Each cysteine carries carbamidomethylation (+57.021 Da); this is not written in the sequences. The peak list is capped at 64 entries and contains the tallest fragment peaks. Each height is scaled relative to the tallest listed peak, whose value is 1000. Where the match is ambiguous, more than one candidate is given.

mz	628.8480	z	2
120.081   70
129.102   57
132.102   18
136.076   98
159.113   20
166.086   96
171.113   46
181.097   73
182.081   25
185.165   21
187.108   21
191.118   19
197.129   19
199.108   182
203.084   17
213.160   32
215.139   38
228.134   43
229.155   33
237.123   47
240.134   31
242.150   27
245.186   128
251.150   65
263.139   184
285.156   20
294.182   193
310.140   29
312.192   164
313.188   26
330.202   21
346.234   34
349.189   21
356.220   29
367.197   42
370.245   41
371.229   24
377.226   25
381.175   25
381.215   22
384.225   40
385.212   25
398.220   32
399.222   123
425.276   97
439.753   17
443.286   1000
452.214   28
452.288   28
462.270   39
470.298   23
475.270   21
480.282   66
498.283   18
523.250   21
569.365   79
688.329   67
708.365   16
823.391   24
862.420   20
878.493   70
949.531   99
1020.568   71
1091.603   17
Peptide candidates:
  KIVVEPPDAAAF - 0.90
Modifications: none | Molecular formula: C59H93N13O17 | Calculated monoisotopic mass: 1255.6812 Da | Cleavages seen: 5 of 11 | Species: Homo sapiens | Neutral mass: 1255.681 Da | Order not shown by the fragments: K1-E5, P6-D8
What each peak is:
  120.081 immonium F
  166.086 y1+
  237.123 y2+
  439.753 b8++
  475.270 b9++
  569.365 b5+
  688.329 y7+
  878.493 b8+
  949.531 b9+
  1020.568 b10+
  1091.603 b11+

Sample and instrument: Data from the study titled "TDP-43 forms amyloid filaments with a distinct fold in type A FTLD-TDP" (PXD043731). Species sampled: Homo sapiens. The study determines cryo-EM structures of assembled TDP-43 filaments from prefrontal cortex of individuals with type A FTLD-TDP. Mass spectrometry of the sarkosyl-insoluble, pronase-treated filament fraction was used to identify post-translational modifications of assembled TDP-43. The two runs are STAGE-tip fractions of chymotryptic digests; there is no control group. Digested with chymotrypsin. Instrument and fragmentation method: Orbitrap Eclipse, HCD.